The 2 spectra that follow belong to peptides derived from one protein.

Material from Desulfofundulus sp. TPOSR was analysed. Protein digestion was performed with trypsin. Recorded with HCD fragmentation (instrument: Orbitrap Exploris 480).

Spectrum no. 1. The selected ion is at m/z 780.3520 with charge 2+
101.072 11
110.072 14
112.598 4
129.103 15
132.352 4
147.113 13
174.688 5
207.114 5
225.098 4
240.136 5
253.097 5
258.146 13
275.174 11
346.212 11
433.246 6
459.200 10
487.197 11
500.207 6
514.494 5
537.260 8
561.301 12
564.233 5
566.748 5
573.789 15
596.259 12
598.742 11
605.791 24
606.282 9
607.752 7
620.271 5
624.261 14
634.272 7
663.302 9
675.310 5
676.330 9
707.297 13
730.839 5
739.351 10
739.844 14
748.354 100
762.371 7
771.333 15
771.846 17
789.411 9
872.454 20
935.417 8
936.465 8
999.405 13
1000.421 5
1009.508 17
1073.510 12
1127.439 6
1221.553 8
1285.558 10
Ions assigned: {"p-CH4SO++": 748.354, "y10++": 605.791, "y8-CH4SO": 872.454, "y9-CH4SO": 1009.508, "p-NH3++": 771.846, "y10-CH4SO++": 573.789, "y1-H2O": 129.103, "H immonium": 110.072, "b5": 624.261, "y1": 147.113, "b8": 999.405, "b12++": 707.297, "y2-NH3": 258.146, "y5": 561.301, "a5": 596.259, "y9": 1073.510, "b4": 487.197, "b10-H2O++": 598.742, "y3": 346.212, "Q immonium": 101.072, "y2": 275.174, "a4": 459.200, "y11++": 663.302, "y6": 676.330, "y7": 789.411, "y9++": 537.260, "y8": 936.465, "b11-H2O++": 634.272, "b10++": 607.752, "b8++": 500.207, "y4": 433.246, "internal DH": 253.097, "a2": 207.114, "b9++": 564.233, "internal DH-CO": 225.098}
Possible identities:
#1 AYDHHM(ox)LDQSAQK | 0.99

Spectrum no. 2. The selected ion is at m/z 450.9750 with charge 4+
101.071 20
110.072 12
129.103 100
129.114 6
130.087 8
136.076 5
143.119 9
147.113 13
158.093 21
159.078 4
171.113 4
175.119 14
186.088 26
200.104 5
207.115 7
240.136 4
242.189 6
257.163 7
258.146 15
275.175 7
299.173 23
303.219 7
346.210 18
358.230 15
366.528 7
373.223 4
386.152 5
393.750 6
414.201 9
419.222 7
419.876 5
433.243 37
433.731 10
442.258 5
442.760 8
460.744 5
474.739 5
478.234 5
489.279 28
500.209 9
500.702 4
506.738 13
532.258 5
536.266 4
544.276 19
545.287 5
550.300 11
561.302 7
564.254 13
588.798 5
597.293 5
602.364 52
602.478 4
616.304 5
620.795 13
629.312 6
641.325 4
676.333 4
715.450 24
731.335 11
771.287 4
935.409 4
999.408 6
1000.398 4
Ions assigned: {"y1-H2O": 129.103, "y4": 433.243, "Q immonium": 101.071, "y5-NH3": 544.276, "y3": 346.210, "y2-NH3": 258.146, "y1": 147.113, "b10++": 620.795, "b8++": 506.738, "H immonium": 110.072, "b10+++": 414.201, "y1-NH3": 130.087, "y2": 275.175, "y5": 561.302, "y2-H2O": 257.163, "b2": 242.189, "Y immonium": 136.076, "internal KAYD": 478.234, "y6": 676.333}
Possible identities:
#1 LKAYDHHM(ox)LDQSAQK | 0.99

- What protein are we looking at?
  Small ribosomal subunit protein uS10 (rpsJ, A0A1M6G7F8, Desulfofundulus thermosubterraneus).

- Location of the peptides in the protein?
  LKAYDHHMLDQSAQK (10-24), AYDHHMLDQSAQK (12-24).

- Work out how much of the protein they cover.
  Out of 102 residues, 15; that is 15%.